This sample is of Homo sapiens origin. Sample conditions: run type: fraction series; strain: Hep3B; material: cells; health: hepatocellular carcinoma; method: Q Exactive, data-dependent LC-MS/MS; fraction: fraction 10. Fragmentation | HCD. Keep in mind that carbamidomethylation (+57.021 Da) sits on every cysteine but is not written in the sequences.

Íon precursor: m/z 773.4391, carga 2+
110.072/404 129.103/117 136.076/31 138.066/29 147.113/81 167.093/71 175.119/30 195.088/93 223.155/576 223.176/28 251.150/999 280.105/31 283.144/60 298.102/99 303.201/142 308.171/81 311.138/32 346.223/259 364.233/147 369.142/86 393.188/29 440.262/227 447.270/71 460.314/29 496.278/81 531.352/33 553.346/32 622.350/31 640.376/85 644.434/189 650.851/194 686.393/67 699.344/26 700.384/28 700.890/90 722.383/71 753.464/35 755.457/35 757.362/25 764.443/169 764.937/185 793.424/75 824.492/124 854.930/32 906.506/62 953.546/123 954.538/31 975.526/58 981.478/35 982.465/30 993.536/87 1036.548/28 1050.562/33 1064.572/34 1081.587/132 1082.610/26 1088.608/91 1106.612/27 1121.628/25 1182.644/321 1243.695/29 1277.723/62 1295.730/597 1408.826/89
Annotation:
m/z 147.11: y1
m/z 303.20: y3
m/z 440.26: y4
m/z 553.35: y5
m/z 640.38: y6
m/z 753.46: y7
m/z 824.49: y8
m/z 953.55: y9
m/z 1081.59: y10
m/z 1182.64: y11
m/z 1295.73: y12
m/z 1408.83: y13
m/z 251.15: b2
m/z 364.23: b3
m/z 722.38: b6
m/z 793.42: b7
m/z 906.51: b8
m/z 993.54: b9
m/z 1106.61: b10
m/z 1243.70: b11
m/z 622.35: b11++
m/z 650.85: b12++
m/z 700.38: b13++
m/z 129.10: y1-H2O
m/z 1064.57: y10-NH3
m/z 1277.72: y12-H2O
m/z 346.22: b3-H2O
m/z 447.27: b4-H2O
m/z 975.53: b9-H2O
m/z 1088.61: b10-H2O
m/z 223.16: a2
m/z 764.44: precursor-H2O++
m/z 764.94: precursor-NH3++
m/z 167.09: HG-CO internal
m/z 195.09: HG internal
m/z 308.17: IHG internal
m/z 110.07: imm(H)
Ranked matches:
- HLLTQEALSIHGVK 0.99
Modified residues: none
Observed mass: 1544.864 Da